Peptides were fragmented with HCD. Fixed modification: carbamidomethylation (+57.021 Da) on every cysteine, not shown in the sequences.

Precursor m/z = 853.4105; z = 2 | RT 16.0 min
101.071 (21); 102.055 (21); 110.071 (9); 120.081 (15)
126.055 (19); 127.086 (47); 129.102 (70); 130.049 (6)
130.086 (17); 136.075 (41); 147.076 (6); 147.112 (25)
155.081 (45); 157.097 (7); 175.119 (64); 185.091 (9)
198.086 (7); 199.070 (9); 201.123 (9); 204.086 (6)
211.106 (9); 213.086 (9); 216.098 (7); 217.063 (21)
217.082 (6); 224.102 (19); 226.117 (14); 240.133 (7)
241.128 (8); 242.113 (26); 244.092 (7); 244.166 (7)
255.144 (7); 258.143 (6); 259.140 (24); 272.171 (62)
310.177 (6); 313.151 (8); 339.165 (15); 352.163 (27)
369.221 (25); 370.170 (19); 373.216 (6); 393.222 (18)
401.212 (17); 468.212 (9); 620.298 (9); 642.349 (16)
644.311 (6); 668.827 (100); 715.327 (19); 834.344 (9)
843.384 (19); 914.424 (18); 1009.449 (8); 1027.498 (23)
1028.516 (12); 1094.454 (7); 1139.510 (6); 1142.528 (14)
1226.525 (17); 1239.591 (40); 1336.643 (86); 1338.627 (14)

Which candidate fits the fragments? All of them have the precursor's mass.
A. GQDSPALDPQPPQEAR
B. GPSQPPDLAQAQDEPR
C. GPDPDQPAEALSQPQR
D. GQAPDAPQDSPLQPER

It is B, GPSQPPDLAQAQDEPR. b and y ions matched to peaks: 2 for A, 15 for B, 2 for C and 3 for D.

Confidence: 99%
Fragment matches: 668.83 y(12) 2+ | 1336.64 y(12) | 175.12 y(1) | 272.17 y(2) | 127.09 a(2) | 155.08 b(2) | 1239.59 y(11) | 352.16 b(4)-H2O | 242.11 b(3) | 1027.50 y(9) | 101.07 imm(Q) | 102.06 imm(E) | 843.38 y(7) | 370.17 b(4) | 715.33 y(6) | 224.10 b(3)-H2O | 914.42 y(8) | 401.21 y(3) | 1142.53 y(10) | 226.12 internal QP | 185.09 internal PS | 213.09 internal PD | 620.30 y(11) 2+ | 313.15 internal PSQ | 198.09 internal SQ-H2O | 255.14 y(2)-NH3 | 216.10 internal SQ | 244.09 internal QD | 157.10 internal PS-CO